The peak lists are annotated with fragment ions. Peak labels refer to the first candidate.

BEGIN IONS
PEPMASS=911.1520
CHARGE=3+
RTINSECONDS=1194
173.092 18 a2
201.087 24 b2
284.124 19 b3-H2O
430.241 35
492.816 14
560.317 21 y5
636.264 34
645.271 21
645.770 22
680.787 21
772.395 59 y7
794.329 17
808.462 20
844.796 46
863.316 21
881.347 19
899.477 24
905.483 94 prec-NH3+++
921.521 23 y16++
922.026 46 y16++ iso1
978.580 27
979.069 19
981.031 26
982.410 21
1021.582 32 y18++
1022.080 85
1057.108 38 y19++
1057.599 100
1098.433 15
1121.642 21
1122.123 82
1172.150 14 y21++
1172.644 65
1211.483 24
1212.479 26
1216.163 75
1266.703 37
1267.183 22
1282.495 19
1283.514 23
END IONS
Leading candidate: EATSTEASINIARPYVKKPDTVANR
Estimated confidence: fairly high
Formula: C117H195N35O40
Precursor error: +1.5 ppm
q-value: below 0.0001
Source protein: Peptidase M16 domain protein (Amuc_0576, B2UPD6)
Species: Akkermansia muciniphila

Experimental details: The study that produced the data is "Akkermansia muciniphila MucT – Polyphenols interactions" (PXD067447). The sample under study is from Akkermansia muciniphila ATCC BAA-835. Experimental condition: strain: MucT (ATCC BAA-835); material: cells; medium: basal medium; treatment: vehicle control; time: 21 h. Protease used: trypsin. Recorded with HCD fragmentation (instrument: Orbitrap Exploris 480).